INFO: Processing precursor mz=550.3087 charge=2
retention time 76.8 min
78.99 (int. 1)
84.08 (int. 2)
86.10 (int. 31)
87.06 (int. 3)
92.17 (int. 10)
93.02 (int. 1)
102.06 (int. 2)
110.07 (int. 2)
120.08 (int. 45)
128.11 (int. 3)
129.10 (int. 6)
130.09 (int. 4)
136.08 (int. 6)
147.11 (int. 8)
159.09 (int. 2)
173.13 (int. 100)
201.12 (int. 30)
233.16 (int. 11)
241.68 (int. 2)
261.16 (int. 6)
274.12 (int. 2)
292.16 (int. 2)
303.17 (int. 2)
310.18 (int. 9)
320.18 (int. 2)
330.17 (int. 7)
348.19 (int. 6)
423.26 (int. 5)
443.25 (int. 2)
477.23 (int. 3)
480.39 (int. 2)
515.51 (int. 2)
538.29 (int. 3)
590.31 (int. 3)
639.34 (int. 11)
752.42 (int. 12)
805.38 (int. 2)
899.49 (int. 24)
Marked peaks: y1 147.11; y2 310.18; y3 423.26; y4 538.29; y5 639.34; y6 752.42; y7 899.49; b2 201.12; b3 348.19; y1-H2O 129.10; y1-NH3 130.09; a2 173.13; internal LF-CO 233.16; internal LF 261.16; internal LTD 330.17; internal LTDL 443.25; internal FLTD 477.23; immonium K-NH3 84.08; immonium L/I 86.10; immonium F 120.08; immonium Y 136.08
Proposed peptide: SLFLTDLYK
Est. probability: 99%
Mods: none | Chemical formula: C53H82N10O15 | Calculated monoisotopic mass: 1098.5961 Da | Precursor error: +6.1 ppm | Intensity explained: 89% | Backbone bonds with an ion: 7 of 8 | Observed mass: 1098.603 Da | Cleavage: one end was not made by the enzyme

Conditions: Sample: Mus musculus. The sample: material: brain tryptic digest; dose: 100 ng peptide injected. The proteins underwent trypsin digestion. The peptide ions were fragmented by HCD; the mass spectrometer was Q Exactive.